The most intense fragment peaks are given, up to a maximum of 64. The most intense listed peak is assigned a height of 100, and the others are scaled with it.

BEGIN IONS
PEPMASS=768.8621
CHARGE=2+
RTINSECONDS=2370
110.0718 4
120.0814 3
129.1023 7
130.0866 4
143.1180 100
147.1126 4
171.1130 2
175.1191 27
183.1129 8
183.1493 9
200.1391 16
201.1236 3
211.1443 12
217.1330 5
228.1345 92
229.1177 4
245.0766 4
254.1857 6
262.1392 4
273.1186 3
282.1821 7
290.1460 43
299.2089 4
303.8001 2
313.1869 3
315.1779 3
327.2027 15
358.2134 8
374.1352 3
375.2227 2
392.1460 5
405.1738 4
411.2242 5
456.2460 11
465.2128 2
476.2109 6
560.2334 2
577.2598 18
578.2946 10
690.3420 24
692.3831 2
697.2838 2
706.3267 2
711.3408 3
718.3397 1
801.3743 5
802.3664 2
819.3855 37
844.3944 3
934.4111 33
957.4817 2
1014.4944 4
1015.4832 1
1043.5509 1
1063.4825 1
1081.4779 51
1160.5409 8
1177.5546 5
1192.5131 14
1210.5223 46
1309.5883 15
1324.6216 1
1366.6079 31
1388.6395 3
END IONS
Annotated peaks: y1 at 175.1191; y2 at 290.1460; y3 at 405.1738; y4 at 476.2109; y5 at 577.2598; y6 at 690.3420; y7 at 819.3855; y8 at 934.4111; y9 at 1081.4779; y10 at 1210.5223; y11 at 1309.5883; y12 at 1366.6079; b1 at 171.1130; b2 at 228.1345; b3 at 327.2027; b4 at 456.2460; b6 at 718.3397; y2-NH3 at 273.1186; y5-NH3 at 560.2334; y7-H2O at 801.3743; y10-H2O at 1192.5131; a1 at 143.1180; a2 at 200.1391; a3 at 299.2089; internal VE-CO at 201.1236; internal VE at 229.1177; internal DE at 245.0766; internal EFD-H2O at 374.1352; internal EFD at 392.1460; imm(F) at 120.0814
Possible peptides:
  [+57.0215]-LGVEFDEITADDR [90%]
Calculated monoisotopic mass: 1535.7104 Da; From protein: Fatty acid-binding protein, adipocyte (Fabp4, P04117); Position in protein: 67-79; Measured neutral mass: 1535.710 Da; Residues the ladder does not order: none

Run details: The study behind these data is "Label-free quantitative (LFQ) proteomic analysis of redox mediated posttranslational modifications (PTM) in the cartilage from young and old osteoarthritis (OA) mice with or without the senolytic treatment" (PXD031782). In terms of species, the sample is from Mus musculus. The sample: strain: C57BL/6; material: knee joint cartilage; health: osteoarthritis (anterior cruciate ligament transection). The protease used was trypsin. Instrument | Q Exactive HF.